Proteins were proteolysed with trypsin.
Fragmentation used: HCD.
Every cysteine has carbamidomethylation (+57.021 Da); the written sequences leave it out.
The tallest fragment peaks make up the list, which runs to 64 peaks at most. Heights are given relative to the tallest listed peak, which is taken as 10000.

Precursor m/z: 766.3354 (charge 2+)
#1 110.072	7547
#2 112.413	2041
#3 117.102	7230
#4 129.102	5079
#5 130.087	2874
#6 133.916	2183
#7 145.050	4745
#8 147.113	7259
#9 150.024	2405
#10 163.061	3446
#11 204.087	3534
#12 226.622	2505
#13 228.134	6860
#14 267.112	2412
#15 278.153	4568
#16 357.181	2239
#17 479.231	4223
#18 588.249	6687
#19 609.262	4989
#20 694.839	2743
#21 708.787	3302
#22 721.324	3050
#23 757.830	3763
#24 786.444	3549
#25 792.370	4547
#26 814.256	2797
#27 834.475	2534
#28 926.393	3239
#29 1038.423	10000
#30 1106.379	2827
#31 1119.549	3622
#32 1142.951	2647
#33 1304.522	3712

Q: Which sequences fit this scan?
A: VQEHDMANQSNMK
How sure: very strong, 99%
Alternative assignments: none

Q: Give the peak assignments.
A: 147.113 y(1) | 278.153 y(2) | 479.231 y(4) | 721.324 y(6) | 792.370 y(7) | 1038.423 y(9) | 588.249 y(10)++ | 1304.522 y(11) | 228.134 b(2) | 357.181 b(3) | 609.262 b(5) | 129.102 y(1)-H2O | 130.087 y(1)-NH3 | 757.830 prec-NH3++ | 110.072 immonium H

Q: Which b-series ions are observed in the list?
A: b2, b3 and b5.

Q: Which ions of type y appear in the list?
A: y1, y2, y4, y6, y7, y9, y10 and y11.

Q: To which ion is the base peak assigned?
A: The peak at m/z 1038.423 comes from y(9), that is, the last 9 residues (DMANQSNMK), charge 1+.

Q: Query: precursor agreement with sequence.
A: Theory gives m/z 766.3350; the error is then +0.5 ppm.